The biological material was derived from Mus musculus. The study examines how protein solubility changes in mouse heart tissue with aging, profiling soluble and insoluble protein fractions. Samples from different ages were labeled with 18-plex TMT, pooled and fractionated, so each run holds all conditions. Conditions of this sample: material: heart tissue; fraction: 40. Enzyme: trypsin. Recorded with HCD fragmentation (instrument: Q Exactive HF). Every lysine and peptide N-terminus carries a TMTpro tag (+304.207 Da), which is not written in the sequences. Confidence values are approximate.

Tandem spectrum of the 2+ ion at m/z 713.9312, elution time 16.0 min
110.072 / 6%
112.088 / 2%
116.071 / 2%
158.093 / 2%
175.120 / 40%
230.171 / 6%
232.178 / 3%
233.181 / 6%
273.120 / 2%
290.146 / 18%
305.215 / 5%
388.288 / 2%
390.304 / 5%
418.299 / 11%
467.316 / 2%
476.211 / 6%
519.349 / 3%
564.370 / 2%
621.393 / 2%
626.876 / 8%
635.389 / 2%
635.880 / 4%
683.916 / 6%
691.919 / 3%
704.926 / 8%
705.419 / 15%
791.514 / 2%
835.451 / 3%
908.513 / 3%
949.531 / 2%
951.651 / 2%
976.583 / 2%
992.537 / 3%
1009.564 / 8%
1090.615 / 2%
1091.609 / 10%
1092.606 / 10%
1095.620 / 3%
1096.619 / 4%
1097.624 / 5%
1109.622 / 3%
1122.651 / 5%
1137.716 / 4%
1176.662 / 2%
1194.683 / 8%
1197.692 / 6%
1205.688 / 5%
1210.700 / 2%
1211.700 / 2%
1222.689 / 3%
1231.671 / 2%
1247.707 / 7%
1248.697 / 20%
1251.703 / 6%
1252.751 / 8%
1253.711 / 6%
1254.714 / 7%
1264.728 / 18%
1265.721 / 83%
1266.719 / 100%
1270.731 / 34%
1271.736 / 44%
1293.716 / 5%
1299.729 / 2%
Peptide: ITKGEDR
Match probability: 0.99
Competing matches: none
Modifications: only the fixed ones
Calculated mass: 1425.8437 Da
Share of listed intensity explained: 25%
Bonds covered: 5 of 6
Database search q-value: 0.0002
Protein: Titin (Ttn, A2ASS6)
Position in protein: 16408-16414
Order not shown by the fragments: G4-E5
Peaks accounted for: 175.12: y1 +R; 290.15: y2 +D; 476.21: y4 +GE; 908.51: y5 +K; 1009.56: y6 +T; 418.30: b1 +I; 519.35: b2 +T; 951.65: b3 +K; 1137.72: b5 +GE; 1252.75: b6 +D; 626.88: b6++; 158.09: y1-NH3; 273.12: y2-NH3; 992.54: y6-NH3; 390.30: a1; 704.93: parent-H2O++; 705.42: parent-NH3++; 112.09: immonium R-NH3; 305.22: whole tag